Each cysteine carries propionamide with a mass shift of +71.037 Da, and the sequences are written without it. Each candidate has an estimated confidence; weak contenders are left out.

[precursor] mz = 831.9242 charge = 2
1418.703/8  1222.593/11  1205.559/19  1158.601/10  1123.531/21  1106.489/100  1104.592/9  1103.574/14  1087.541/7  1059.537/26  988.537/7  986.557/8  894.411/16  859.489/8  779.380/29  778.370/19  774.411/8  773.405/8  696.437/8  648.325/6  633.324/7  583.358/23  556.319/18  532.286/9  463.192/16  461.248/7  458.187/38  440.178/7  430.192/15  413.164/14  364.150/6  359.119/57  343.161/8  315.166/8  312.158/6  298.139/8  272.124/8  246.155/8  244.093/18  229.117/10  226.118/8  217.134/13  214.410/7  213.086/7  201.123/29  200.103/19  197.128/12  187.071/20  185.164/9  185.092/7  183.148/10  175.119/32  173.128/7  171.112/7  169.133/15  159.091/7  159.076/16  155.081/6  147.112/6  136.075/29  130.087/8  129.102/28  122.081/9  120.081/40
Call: LMDSIDEYIPTPIR
Certainty: 90%
Other possibilities: -
Mods: none; Formula: C74H119N17O24S; Calculated mass: 1661.8335 Da; Matched intensity: 14%; From protein: Elongation factor Tu, chloroplastic (tufA, R9ZS77); Protein positions: 201-214; Residues the ladder does not order: L1-M2, D3-I5, P10-I13
Explained peaks:
* 136.075 = immonium Y
* 175.119 = y1
* 217.134 = a2
* 583.358 = y5
* 696.437 = y6
* 859.489 = y7
* 988.537 = y8
* 1103.574 = y9
* 1418.703 = y12

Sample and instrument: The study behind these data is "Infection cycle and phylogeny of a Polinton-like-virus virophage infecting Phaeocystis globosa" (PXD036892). The study isolates and characterises a virophage (PgVV-14T) that co-infects the alga Phaeocystis globosa together with the giant virus PgV-14T. Proteomics was done on purified viral particles, a virophage-only lysate, and infected versus control cells at early, middle and late infection (4, 6 and 8 h). Recorded for this sample: method: Q Exactive HF. The peptides result from digestion with trypsin. Fragmentation = HCD.